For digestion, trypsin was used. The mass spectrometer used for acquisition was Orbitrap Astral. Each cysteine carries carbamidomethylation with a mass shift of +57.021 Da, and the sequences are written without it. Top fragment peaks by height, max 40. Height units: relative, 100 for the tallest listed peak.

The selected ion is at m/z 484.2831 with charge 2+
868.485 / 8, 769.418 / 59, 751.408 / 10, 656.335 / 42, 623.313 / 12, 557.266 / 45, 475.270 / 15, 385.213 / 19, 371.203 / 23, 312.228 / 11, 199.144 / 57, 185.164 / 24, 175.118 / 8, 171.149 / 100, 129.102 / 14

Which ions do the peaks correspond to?
| m/z | ion |
|---|---|
| 129.102 | y1-H2O |
| 171.149 | a2 |
| 199.144 | b2 |
| 312.228 | b3 |
| 371.203 | y3 |
| 385.213 | y7^2 |
| 557.266 | y5 |
| 656.335 | y6 |
| 751.408 | y7-H2O |
| 769.418 | y7 |
| 868.485 | y8 |

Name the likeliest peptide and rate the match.
VVIVADHSK - firm

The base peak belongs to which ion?
The ion a2 accounts for m/z 171.149: the first 2 residues (VV), charge 1+, minus CO.